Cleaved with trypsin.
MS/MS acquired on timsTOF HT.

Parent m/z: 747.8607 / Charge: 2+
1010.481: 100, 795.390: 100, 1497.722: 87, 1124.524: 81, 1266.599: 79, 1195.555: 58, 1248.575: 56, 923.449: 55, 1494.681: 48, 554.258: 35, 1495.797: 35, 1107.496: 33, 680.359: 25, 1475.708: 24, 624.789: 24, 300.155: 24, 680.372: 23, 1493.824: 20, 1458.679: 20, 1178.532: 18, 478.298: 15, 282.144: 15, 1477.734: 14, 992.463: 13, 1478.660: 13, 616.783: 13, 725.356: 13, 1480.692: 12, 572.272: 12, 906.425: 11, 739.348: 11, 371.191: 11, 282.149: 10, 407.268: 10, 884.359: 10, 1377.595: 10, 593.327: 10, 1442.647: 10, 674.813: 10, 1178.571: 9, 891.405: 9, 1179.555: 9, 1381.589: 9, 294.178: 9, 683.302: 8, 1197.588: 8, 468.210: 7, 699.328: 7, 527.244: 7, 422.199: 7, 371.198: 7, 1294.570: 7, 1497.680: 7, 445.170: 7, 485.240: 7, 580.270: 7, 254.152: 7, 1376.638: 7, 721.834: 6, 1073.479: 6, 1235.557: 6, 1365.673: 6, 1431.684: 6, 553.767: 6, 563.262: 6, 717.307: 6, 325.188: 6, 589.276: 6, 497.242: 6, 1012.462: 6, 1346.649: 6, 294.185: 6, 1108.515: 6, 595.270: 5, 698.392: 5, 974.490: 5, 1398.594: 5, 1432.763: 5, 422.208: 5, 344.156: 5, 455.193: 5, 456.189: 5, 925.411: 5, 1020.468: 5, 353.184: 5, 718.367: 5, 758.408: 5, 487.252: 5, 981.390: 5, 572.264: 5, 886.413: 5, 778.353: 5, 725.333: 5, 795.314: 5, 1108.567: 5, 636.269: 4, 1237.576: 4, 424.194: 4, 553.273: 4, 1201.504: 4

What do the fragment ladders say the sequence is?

The precursor is at m/z 747.8607, its charge is 2+, and its neutral mass is 1493.707 Da.

Series: y; read from: C-terminus; start: water plus a proton (19.018):
y2 294.178: +275.160 = possibly F + K (order not shown)
y3 407.268: +113.090 = L/I
y4 478.298: +71.030 = A
y5 593.327: +115.029 = D
y6 680.359: +87.032 = S
y7 795.390: +115.031 = D
y8 923.449: +128.059 = Q
y9 1010.481: +87.032 = S
y10 1124.524: +114.043 = N
y11 1195.555: +71.031 = A
y12 1266.599: +71.044 = A
y13 1365.673: +99.074 = V
MH+ - last y ion: 129.04 = possibly E

In the b series, reading runs from the N-terminus and begins at a proton (1.007):
b? 300.155: +299.148 = possibly L/I + W (order not shown)
b? 371.191: +71.036 = A
b? 485.240: +114.049 = N
b? 572.264: +87.024 = S

So far the sequence reads {129.04}VAANSQDSDAL{275.160}, with masses in place of the unread parts. L is written for L/I.

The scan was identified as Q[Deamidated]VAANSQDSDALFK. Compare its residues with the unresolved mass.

The gap of 129.04 is Q[Deamidated], calculated 129.043.
The gap of 275.160 is FK, calculated 275.163.
Its calculated mass is 1493.700 Da, and the precursor gives 1493.707.

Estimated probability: 99%
Interpreted peaks: 282.144 = b3-18, 294.178 = y2, 300.155 = b3, 344.156 = int AANS, 353.184 = b4-18, 371.191 = b4, 407.268 = y3, 445.170 = int NSQD, 468.210 = b5-17, 478.298 = y4, 485.240 = b5, 553.767 = y10-18(2+), 554.258 = b6-18, 572.264 = b6, 589.276 = y11-18(2+), 593.327 = y5, 624.789 = y12-18(2+), 674.813 = y13-17(2+), 680.359 = y6, 683.302 = b7-17, 739.348 = precursor-17(2+), 778.353 = y7-17, 795.390 = y7, 884.359 = b9-18, 906.425 = y8-17, 923.449 = y8, 992.463 = y9-18, 1010.481 = y9, 1107.496 = y10-17, 1124.524 = y10, 1178.532 = y11-17, 1195.555 = y11, 1248.575 = y12-18, 1266.599 = y12, 1365.673 = y13